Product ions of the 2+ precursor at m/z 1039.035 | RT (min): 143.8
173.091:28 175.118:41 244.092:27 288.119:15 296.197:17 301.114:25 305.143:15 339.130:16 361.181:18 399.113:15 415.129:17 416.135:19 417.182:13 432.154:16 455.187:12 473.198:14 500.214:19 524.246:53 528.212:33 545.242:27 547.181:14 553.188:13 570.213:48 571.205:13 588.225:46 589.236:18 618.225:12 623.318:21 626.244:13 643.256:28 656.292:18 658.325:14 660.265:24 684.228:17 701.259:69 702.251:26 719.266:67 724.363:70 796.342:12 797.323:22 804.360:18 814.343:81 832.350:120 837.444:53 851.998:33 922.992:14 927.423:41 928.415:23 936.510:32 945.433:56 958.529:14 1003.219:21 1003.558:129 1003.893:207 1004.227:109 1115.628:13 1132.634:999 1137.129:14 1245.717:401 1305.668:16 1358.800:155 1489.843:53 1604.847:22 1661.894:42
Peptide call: TADQGDMIIPVVITVYADR
Chance of being right: 0.99
Other candidates: nothing close
Modifications: none | Chemical formula: C91H149N23O30S | Theoretical neutral mass: 2076.0561 Da | Matched intensity: 72% | Cleavages seen: 15 of 18 | Precursor neutral mass: 2076.055 Da | Order not shown by the fragments: T1-A2, P10-V11, A17-D18
Peak annotations: 1132.634 y10, 1245.717 y11, 1358.800 y12, 832.350 b8, 814.343 b8-18, 724.363 y6, 701.259 b7-18, 719.266 b7, 945.433 b9, 837.444 y7, 1489.843 y13, 524.246 y4, 570.213 b6-18, 588.225 b6, 1661.894 y15, 175.118 y1, 927.423 b9-18, 936.510 y8, 173.091 b2, 244.092 internal-DQ, 301.114 internal-DQG, 928.415 b9-17, 623.318 y5, 361.181 y3, 296.197 internal-PVV, 432.154 internal-QGDM, 288.119 b3, 473.198 b5, 417.182 internal-GDMI, 455.187 b5-18

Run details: Recorded for this sample: material: cell lysate; treatment: vehicle (DMSO); time: 4 h. Digest: trypsin. Note that the instrument was Orbitrap Fusion.